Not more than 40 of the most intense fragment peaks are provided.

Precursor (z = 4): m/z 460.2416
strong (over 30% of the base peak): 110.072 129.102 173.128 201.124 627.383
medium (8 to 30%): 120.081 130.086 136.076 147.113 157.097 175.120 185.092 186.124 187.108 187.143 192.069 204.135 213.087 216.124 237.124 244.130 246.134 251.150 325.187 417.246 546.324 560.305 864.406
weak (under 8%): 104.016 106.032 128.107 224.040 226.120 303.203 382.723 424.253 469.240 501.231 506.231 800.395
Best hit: ISPDKDVDGFHPLNVGK
Assignment confidence: 0.90
Competing matches: none
PTMs: none
Elemental formula: C82H128N22O26
Monoisotopic mass: 1836.9370 Da
Precursor error: +0.2 ppm
Explained intensity: 74%
Bonds covered: 7 of 16
Source protein: Bifunctional protein FolD (folD, P54382)
Location: 113-129
Organism: Bacillus subtilis
Precursor neutral mass: 1836.937 Da
Stretches of unproven order: I1-S2, P3-F10, P12-L13
What each peak is:
y1	147.113
y2	204.135
y3	303.203
y4	417.246
y6	627.383
y7++	382.723
b2	201.124
y1-H2O	129.102
y1-NH3	130.086
y2-H2O	186.124
y2-NH3	187.108
a2	173.128
int VG	157.097
int SP	185.092
int PD	213.087
int DK	244.130
int PLN	325.187
int PLNV	424.253
imm H	110.072
imm F	120.081

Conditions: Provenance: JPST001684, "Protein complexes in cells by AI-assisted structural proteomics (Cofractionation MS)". Sample species: Bacillus subtilis subsp. subtilis str. 168. Conditions of this sample: strain: 168. Cleaved with trypsin. The peptides were measured on Q Exactive.